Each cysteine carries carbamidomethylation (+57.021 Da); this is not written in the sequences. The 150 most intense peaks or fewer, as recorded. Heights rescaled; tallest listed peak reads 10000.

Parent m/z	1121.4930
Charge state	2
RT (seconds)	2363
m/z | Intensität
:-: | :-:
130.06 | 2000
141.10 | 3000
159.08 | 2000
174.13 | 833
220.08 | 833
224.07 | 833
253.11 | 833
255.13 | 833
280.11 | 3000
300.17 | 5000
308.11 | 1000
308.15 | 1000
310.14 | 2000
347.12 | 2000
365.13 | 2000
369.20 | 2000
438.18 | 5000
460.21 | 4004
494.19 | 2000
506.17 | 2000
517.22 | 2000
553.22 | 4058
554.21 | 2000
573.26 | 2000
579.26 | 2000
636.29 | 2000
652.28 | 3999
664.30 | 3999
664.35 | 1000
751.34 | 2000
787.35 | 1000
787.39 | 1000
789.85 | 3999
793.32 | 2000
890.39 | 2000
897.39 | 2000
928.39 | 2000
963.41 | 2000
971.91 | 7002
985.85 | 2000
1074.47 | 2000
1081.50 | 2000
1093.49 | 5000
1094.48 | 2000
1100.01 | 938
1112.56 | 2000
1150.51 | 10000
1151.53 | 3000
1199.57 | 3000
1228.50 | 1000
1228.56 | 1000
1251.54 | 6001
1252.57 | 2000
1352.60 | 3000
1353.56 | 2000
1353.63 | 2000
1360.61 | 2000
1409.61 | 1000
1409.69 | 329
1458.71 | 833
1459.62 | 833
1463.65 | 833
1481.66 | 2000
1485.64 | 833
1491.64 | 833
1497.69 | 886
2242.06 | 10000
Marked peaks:
y3 +MCK 438.18
y4 +D 553.22
y5 +V 652.28
y6 +V 751.34
y9 +PNM 1093.49
y10 +G 1150.51
y11 +T 1251.54
y12 +T 1352.60
y13 +E 1481.66
y14^2+ +P 789.85
y17^2+ +CFG 971.91
b2 +IW 300.17
b3 +C 460.21
b5 +FG 664.30
b7 +PE 890.39
b12 1360.61
b13 +M 1491.64
y13-H2O 1463.65
y17-NH3^2+ 963.41
b9-H2O 1074.47
b11-H2O 1228.56
internal-WC 347.12
internal-CFG 365.13
internal-WCF 494.19
Sequences that fit:
1. IWCFGPETTGPNMVVDMCK | 98%
PTMs: only the fixed ones
Calculated monoisotopic mass: 2240.9727 Da
Precursor mass error: -0.6 ppm
Share of listed intensity explained: 51%
Cleavages seen: 13 of 18
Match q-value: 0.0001
Neutral mass: 2240.971 Da
Order taken from the database: I1-W2, F4-G5, P11-N12, M17-K19

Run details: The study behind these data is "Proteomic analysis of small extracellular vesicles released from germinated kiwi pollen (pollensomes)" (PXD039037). Sample species: Actinidia chinensis. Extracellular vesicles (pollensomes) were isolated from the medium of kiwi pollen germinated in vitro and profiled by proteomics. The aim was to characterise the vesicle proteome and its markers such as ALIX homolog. Experimental condition: material: extracellular vesicles from pollen; treatment: germinated pollen; medium: germination medium (10% sucrose, boric acid, calcium nitrate). The proteins were cleaved with trypsin. Instrument | TripleTOF 6600.